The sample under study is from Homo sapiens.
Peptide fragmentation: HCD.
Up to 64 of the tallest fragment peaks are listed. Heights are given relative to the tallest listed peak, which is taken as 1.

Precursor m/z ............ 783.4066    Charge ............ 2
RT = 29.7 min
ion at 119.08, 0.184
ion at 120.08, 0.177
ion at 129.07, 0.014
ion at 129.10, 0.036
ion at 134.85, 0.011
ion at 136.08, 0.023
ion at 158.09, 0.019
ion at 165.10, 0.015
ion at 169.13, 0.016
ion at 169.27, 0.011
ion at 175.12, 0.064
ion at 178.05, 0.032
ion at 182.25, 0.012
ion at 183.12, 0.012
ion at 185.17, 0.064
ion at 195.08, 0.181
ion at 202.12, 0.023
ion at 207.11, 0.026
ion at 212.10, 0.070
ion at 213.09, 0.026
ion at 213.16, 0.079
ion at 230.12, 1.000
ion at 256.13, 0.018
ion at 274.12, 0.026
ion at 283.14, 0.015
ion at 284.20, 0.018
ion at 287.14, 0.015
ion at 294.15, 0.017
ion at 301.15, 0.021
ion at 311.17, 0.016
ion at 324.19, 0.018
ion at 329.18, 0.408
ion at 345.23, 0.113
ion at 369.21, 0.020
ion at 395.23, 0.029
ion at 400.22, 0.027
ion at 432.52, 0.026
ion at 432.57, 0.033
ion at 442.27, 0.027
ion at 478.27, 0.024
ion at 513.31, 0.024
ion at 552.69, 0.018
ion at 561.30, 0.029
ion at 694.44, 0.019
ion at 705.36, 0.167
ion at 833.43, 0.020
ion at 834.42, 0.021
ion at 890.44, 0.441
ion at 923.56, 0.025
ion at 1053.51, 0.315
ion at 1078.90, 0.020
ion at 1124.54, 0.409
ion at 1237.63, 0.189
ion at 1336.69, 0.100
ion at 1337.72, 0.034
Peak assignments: y1+ at 175.12, y3+ at 345.23, y5+ at 561.30, y7+ at 705.36, y9+ at 890.44, y10+ at 1053.51, y11+ at 1124.54, y12+ at 1237.63, y13+ at 1336.69, b2+ at 230.12, b3+ at 329.18, b4+ at 442.27, b5+ at 513.31, y1-NH3+ at 158.09, b2-H2O+ at 212.10, b2-NH3+ at 213.09, b3-H2O+ at 311.17, a2+ at 202.12, VI-CO internal at 185.17, VI internal at 213.16, VIA internal at 284.20, Imm-Y at 136.08
Peptide matches: {"TQVIAYGQGSSEGLR": 0.99}
Modifications: none
Elemental formula: C66H108N20O24
Monoisotopic mass: 1564.7845 Da
Matched intensity: 76%
Source protein: 3-hydroxyanthranilate 3,4-dioxygenase (HAAO, P46952)
Protein's organism: Homo sapiens